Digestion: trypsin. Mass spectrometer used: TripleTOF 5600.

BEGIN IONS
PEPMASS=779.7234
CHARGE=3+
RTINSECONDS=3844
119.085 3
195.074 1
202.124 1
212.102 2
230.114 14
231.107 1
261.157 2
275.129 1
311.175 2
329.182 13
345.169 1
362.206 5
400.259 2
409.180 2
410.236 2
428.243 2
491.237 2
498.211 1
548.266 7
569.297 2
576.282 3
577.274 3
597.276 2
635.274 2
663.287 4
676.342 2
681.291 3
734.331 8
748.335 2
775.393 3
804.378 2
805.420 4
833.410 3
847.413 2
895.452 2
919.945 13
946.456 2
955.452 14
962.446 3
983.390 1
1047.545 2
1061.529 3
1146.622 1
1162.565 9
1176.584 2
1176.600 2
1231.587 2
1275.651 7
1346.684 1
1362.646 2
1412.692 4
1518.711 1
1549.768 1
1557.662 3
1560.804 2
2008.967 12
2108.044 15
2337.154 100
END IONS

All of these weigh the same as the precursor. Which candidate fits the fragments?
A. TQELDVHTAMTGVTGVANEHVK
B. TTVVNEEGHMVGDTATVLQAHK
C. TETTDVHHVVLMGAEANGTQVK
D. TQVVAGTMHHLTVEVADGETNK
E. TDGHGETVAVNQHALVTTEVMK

Choose D, TQVVAGTMHHLTVEVADGETNK. b and y ions matched to peaks: 2 for A, 1 for B, 0 for C, 22 for D and 0 for E.

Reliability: 99%
Annotated peaks: precursor = 2337.154, y20 = 2108.044, b2 = 230.114, y18^2 = 955.452, y17^2 = 919.945, b3 = 329.182, y19 = 2008.967, y11 = 1162.565, y7 = 734.331, y5 = 548.266, y12 = 1275.651, y3 = 362.206, y6 = 663.287, y13 = 1412.692, y9 = 962.446, y8 = 833.410, y10 = 1061.529, y14^2 = 775.393, a4 = 400.259, y18-H2O^2 = 946.456, b4 = 428.243, y2 = 261.157, b17^2 = 895.452, b2-H2O = 212.102, b3-H2O = 311.175, b4-H2O = 410.236, y4 = 491.237, y14 = 1549.768